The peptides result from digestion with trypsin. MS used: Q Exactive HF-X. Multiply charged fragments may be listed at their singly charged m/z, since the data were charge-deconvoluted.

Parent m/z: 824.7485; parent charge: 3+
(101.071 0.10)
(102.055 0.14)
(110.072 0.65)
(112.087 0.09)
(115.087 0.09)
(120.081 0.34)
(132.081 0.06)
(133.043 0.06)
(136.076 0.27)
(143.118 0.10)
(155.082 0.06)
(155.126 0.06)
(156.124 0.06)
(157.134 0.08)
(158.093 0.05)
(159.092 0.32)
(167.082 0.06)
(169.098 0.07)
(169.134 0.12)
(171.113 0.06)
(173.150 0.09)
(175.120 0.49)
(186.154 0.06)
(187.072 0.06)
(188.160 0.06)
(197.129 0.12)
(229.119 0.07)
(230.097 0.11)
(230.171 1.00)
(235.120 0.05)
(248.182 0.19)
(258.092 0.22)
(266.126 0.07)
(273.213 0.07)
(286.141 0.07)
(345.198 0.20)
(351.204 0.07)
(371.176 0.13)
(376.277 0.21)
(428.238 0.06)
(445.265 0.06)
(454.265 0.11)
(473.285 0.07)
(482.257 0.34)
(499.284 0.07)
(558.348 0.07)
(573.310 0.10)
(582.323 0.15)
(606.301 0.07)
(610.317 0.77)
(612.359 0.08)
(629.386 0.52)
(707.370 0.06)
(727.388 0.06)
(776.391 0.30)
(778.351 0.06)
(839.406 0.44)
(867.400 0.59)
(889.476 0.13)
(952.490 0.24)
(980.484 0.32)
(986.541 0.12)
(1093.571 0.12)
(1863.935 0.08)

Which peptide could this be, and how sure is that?
[TMT6plex]-DHQPC[Carbamidomethyl]IIFMDEIDAIGGRR
Estimated confidence: very high, 99%

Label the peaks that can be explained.
m/z 175.120: y1 +R
m/z 445.265: y4 +GGR
m/z 558.348: y5 +I
m/z 629.386: y6 +A
m/z 986.541: y9 +EID
m/z 345.198: b1 +[TMT6plex]-D
m/z 482.257: b2 +H
m/z 610.317: b3 +Q
m/z 707.370: b4 +P
m/z 867.400: b5 +C[Carbamidomethyl]
m/z 980.484: b6 +I
m/z 1093.571: b7 +I
m/z 158.093: y1-NH3
m/z 428.238: y4-NH3
m/z 612.359: y6-NH3
m/z 727.388: y7-NH3
m/z 454.265: a2
m/z 582.323: a3
m/z 839.406: a5
m/z 952.490: a6
m/z 143.118: internal IG-CO
m/z 171.113: internal IG
m/z 187.072: internal DA
m/z 229.119: internal ID
m/z 230.097: internal PC[Carbamidomethyl]-CO
m/z 258.092: internal PC[Carbamidomethyl]
m/z 266.126: internal HQ
m/z 371.176: internal PC[Carbamidomethyl]I
m/z 101.071: Q immonium
m/z 102.055: E immonium
m/z 110.072: H immonium
m/z 112.087: R-NH3 immonium
m/z 120.081: F immonium
m/z 133.043: C(cam) immonium
m/z 230.171: whole tag

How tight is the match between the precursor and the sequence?
A theoretical m/z of 824.7490 puts the error at -0.6 ppm.

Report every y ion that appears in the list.
y1, y4, y5, y6 and y9.